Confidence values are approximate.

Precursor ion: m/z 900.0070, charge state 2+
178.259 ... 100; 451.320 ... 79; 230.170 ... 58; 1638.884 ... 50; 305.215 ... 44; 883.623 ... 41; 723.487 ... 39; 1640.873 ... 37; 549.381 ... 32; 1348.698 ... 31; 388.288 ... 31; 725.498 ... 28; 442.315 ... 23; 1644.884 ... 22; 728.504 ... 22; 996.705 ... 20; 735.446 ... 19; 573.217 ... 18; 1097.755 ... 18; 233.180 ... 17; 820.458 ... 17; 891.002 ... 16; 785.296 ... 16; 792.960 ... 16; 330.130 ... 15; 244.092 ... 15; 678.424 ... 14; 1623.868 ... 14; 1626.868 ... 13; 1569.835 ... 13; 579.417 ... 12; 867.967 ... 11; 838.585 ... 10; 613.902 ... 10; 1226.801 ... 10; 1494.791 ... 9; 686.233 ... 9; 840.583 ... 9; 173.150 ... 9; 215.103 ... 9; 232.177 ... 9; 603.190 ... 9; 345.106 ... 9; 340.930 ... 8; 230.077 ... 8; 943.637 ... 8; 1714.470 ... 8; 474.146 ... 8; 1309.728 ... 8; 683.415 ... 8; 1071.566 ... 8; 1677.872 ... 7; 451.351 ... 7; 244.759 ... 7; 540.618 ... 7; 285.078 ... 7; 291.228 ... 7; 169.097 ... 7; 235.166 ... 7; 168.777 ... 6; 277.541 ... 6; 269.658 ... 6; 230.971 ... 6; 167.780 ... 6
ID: VDDNEETIK(+304.21)K(+304.21), very strong
Chemical formula: C65[13C]14H133N15[15N]4O27 | Theoretical neutral mass: 1797.9969 Da | Matched intensity: 34% | Cleavages seen: 8 of 9 | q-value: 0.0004 | Source protein: Adenylate kinase isoenzyme 1 (Ak1, Q9R0Y5) | Protein's organism: Mus musculus | Observed mass: 1797.999 Da | Residues whose order the peaks leave open: V1-D2
Peak labels: 451.320 [y1] | 883.623 [y2] | 996.705 [y3] | 1097.755 [y4] | 1226.801 [y5] | 613.902 [y5^2] | 678.424 [y6^2] | 735.446 [y7^2] | 792.960 [y8^2] | 215.103 [b2] | 330.130 [b3] | 573.217 [b5] | 1348.698 [b9] | 785.296 [b7-18] | 891.002 [prec-18^2] | 345.106 [internal DDN] | 474.146 [internal DDNE] | 305.215 [tag ion]

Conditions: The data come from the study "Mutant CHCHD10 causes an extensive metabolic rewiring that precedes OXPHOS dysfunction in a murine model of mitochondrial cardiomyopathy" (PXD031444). organism=Mus musculus. Recorded for this sample: material: heart. Digestion enzyme: trypsin. Data were collected with HCD fragmentation on Orbitrap Fusion Lumos.